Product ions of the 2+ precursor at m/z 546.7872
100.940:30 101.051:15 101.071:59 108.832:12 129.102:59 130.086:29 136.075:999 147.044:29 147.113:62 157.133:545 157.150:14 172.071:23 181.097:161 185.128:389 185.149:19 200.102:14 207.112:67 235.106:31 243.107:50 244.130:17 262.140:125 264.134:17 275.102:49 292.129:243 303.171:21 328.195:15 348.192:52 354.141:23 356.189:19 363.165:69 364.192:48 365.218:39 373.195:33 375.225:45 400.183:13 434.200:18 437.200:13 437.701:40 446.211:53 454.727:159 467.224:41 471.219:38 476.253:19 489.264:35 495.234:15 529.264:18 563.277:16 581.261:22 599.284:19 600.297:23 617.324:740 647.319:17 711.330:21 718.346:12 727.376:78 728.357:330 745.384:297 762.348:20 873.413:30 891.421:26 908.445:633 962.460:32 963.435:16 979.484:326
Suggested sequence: LAYQAGNLDK
Posterior probability: 0.50
Other possibilities: LAYQAGNIDK, 0.50
I/L variants: identical fragment masses.
Neutral mass: 1091.560 Da
Ions assigned, taking the likeliest candidate: {"Q immonium": 101.071, "y(1)-18": 129.102, "y(1)-17": 130.086, "Y immonium": 136.075, "y(1)": 147.113, "a(2)": 157.133, "GN internal": 172.071, "b(2)": 185.128, "QA internal": 200.102, "AY-28 internal": 207.112, "AY internal": 235.106, "AGN internal": 243.107, "y(2)-18": 244.130, "y(2)": 262.140, "YQ-28 internal": 264.134, "YQ internal": 292.129, "b(3)": 348.192, "AGNL internal": 356.189, "AYQ internal": 363.165, "y(7)-18^2": 364.192, "y(7)^2": 373.195, "y(3)": 375.225, "GNLD internal": 400.183, "AYQA internal": 434.200, "y(8)-17^2": 446.211, "y(8)^2": 454.727, "b(4)": 476.253, "y(4)": 489.264, "y(5)-17": 529.264, "y(6)-17": 600.297, "y(6)": 617.324, "b(7)": 718.346, "y(7)-18": 727.376, "y(7)-17": 728.357, "y(7)": 745.384, "y(8)-17": 891.421, "y(8)": 908.445, "y(9)-17": 962.460, "y(9)": 979.484}

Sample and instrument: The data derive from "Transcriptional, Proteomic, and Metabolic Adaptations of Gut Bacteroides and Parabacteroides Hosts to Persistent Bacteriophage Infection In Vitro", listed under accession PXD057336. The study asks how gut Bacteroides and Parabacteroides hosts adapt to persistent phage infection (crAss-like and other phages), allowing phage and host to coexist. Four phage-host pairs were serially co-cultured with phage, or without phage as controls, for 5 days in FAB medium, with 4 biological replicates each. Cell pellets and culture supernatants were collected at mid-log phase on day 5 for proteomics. Protein digestion was performed with trypsin. Setup: Orbitrap Exploris 480, HCD.